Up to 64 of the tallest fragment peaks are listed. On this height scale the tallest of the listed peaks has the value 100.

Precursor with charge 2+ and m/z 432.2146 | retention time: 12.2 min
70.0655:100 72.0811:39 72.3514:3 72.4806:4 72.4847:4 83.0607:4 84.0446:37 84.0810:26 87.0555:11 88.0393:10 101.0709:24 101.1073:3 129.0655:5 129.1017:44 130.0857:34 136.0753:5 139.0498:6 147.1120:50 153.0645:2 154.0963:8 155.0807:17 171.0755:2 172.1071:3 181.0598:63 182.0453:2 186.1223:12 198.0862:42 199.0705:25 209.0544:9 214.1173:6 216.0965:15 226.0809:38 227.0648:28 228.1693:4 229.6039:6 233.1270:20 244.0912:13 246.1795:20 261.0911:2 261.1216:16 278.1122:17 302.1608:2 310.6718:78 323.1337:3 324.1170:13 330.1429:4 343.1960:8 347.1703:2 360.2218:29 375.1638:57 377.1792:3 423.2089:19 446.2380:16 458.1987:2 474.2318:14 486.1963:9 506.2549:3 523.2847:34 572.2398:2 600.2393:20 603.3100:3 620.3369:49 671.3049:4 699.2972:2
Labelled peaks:
147.1120,y1 +K
246.1795,y2 +V
360.2218,y3 +N
523.2847,y4 +Y
620.3369,y5 +P
310.6718,y5++
244.0912,b2 +QD
129.1017,y1-H2O
130.0857,y1-NH3
228.1693,y2-H2O
343.1960,y3-NH3
506.2549,y4-NH3
603.3100,y5-NH3
302.1608,y5-NH3++
226.0809,b2-H2O
227.0648,b2-NH3
323.1337,b3-H2O
324.1170,b3-NH3
486.1963,b4-H2O
600.2393,b5-H2O
101.0709,a1
216.0965,a2
423.2089,p-H2O++
186.1223,int NV-CO
214.1173,int NV
233.1270,int PY-CO
261.1216,int PY
278.1122,int YN
375.1638,int PYN
377.1792,int YNV
474.2318,int PYNV
70.0655,P immonium
72.0811,V immonium
84.0446,Q-NH3 immonium
84.0810,K-NH3 immonium
87.0555,N immonium
88.0393,D immonium
101.1073,K immonium
136.0753,Y immonium
First choice: QDPYNVK
Assignment confidence: 0.99
Molecular formula: C38H58N10O13; Monoisotopic mass: 862.4185 Da; Explained intensity: 79%; Measured neutral mass: 862.415 Da; Residues whose order the peaks leave open: Q1-D2

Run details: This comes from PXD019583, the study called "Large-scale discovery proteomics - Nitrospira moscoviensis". Derived from Nitrospira moscoviensis. Recorded for this sample: run type: fraction series; strain: M-1; genome: NZ_CP011801.1; material: cells; medium: NOB mineral salts medium with nitrite; setting: membrane bioreactor, steady state; extract: soluble protein fraction, high pH reversed-phase fractionated; fraction: high pH fraction 1. The peptides result from digestion with trypsin. Analysis was carried out on Q Exactive.